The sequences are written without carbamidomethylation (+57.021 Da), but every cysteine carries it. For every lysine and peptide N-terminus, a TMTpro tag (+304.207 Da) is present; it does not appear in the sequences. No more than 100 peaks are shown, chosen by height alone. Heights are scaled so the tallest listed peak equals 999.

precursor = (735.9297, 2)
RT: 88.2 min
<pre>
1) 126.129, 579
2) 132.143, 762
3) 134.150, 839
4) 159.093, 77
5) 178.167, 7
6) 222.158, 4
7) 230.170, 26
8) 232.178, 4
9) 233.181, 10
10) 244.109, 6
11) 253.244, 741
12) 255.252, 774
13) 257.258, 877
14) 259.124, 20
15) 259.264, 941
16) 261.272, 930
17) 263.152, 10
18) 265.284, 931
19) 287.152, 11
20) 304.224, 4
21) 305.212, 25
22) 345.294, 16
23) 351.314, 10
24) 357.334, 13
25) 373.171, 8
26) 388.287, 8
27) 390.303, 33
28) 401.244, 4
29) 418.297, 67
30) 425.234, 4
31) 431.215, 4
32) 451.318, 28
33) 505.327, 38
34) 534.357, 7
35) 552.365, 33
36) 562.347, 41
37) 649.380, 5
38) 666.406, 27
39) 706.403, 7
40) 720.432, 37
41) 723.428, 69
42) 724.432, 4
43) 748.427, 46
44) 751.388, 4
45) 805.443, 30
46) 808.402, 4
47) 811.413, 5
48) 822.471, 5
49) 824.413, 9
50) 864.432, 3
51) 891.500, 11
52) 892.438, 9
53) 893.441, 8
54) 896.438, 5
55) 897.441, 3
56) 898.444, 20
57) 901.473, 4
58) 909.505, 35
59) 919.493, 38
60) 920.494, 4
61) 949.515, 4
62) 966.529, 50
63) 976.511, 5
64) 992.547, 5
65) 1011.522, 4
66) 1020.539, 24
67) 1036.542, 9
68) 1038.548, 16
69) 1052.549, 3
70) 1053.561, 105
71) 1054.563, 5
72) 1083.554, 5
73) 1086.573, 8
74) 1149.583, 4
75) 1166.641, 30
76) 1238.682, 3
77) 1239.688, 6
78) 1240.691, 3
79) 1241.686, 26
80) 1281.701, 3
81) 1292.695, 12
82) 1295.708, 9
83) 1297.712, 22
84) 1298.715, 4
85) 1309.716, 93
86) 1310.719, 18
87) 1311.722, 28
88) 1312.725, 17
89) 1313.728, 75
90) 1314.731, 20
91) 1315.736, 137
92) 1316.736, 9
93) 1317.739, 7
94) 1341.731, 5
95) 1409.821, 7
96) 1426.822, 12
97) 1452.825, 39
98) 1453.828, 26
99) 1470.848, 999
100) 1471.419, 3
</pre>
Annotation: reporter = 126.129 | reporter = 132.143 | reporter = 134.150 | Imm-W = 159.093 | tag ion = 305.212 | a1 = 390.303 | b1 = 418.297 | y1 = 451.318 | b2 = 505.327 | a3 = 534.357 | y2 = 552.365 | b3 = 562.347 | y3-17 = 649.380 | y3 = 666.406 | y4-17 = 706.403 | a4 = 720.432 | y4 = 723.428 | y4 13C = 724.432 | b4 = 748.427 | b5 = 805.443 | y5-18 = 891.500 | b6-18 = 901.473 | y5 = 909.505 | b6 = 919.493 | b6 13C = 920.494 | y6 = 966.529 | a7 = 992.547 | b7 = 1020.539 | y7-17 = 1036.542 | y7 = 1053.561 | y7 13C = 1054.563 | precursor = 1470.848
Putative peptide: ISGWGNTK - probable, 90%
Formula: C54[13C]14H109N13[15N]4O18 | Calculated mass: 1469.8488 Da | Mass error: -2.7 ppm | Backbone bonds with an ion: 7 of 7

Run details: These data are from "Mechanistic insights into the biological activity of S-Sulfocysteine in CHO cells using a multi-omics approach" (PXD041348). Sample source (organism): Cricetulus griseus. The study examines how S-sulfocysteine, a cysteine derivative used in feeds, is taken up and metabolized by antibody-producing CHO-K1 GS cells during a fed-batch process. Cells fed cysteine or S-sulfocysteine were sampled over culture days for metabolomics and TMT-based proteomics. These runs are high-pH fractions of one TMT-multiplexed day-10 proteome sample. Recorded for this sample: run type: fraction series; strain: CHO-K1 GS; material: cells; extract: tryptic peptides, high pH reversed-phase fraction; fraction: fraction 4. The proteins were cleaved with trypsin. Spectrometer: timsTOF Pro.